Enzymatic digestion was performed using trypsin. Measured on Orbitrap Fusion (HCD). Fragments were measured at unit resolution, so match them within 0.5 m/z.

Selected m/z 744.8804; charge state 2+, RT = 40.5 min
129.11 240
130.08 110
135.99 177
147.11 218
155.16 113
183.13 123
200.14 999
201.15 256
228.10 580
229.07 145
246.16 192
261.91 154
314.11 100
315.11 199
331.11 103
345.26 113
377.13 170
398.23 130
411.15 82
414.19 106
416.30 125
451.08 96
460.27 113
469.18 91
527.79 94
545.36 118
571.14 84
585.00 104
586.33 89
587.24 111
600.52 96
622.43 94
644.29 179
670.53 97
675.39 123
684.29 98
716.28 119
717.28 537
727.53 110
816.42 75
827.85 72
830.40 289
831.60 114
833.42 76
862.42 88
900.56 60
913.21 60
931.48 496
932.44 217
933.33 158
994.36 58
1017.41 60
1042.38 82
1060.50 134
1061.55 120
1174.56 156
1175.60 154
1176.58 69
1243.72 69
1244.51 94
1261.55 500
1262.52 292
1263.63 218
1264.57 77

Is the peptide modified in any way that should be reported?
No, there is none to report.

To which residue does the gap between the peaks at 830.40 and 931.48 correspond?
Here the gap is 101.08, a match for threonine (T) with its residue mass of 101.05.

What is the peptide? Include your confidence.
NLSNETGEVEAVVK, 99%

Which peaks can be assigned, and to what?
{"y1": 147.11, "y2": 246.16, "y3": 345.26, "y4": 416.30, "y5": 545.36, "y6": 644.29, "y8": 830.40, "y9": 931.48, "y10": 1060.50, "y11": 1174.56, "y12": 1261.55, "b2": 228.10, "b3": 315.11, "b7": 716.28, "y1-H2O": 129.11, "y4-H2O": 398.23, "b4-H2O": 411.15, "a2": 200.14, "y8 13C": 831.60, "y9 13C": 932.44, "y12 13C": 1262.52}

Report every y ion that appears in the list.
y1, y2, y3, y4, y5, y6, y8, y9, y10, y11 and y12.

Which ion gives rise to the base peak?
The ion observed at m/z 200.14 is a2. It represents the first 2 residues (NL), charge 1+, minus CO.

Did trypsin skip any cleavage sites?
Zero.

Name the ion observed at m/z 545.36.
m/z 545.36, ion y5, the last 5 residues (EAVVK), charge 1+.